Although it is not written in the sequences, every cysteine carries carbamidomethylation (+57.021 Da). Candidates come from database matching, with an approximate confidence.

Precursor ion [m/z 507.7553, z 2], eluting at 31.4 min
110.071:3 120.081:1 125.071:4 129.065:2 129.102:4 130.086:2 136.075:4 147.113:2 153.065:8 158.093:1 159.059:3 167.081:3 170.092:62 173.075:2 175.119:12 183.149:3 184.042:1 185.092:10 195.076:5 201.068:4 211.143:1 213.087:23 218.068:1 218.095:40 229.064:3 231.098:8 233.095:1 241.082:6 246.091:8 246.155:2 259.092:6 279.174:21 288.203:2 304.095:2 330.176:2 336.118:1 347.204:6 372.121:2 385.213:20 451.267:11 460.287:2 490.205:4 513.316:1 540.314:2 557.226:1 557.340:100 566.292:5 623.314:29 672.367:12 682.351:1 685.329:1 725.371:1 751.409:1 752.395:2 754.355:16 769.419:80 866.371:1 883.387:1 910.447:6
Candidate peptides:
#1 NMPDPITAR | 99%
Molecular formula: C42H71N13O14S; Calculated monoisotopic mass: 1013.4964 Da; Precursor error: -0.4 ppm; Share of listed intensity explained: 62%; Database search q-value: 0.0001; Residues the ladder does not order: N1-M2
Fragment annotation: 175.119 -> y1; 246.155 -> y2; 347.204 -> y3; 460.287 -> y4; 557.340 -> y5; 279.174 -> y5^2; 672.367 -> y6; 769.419 -> y7; 385.213 -> y7^2; 246.091 -> b2; 158.093 -> y1-17; 330.176 -> y3-17; 540.314 -> y5-17; 751.409 -> y7-18; 752.395 -> y7-17; 229.064 -> b2-17; 218.095 -> a2; 183.149 -> internal-PI-28; 185.092 -> internal-PD-28; 211.143 -> internal-PI; 213.087 -> internal-PD

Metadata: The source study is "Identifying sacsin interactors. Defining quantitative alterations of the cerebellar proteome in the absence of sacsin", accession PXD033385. Species in the dataset: Homo sapiens and Mus musculus. Sample details: strain: C57BL/6; material: cerebellum; genotype: Sacs knockout; extract: whole tissue lysate (8 M urea); method: Orbitrap Exploris 480. Digestion: trypsin. Tandem mass spectra were obtained by HCD.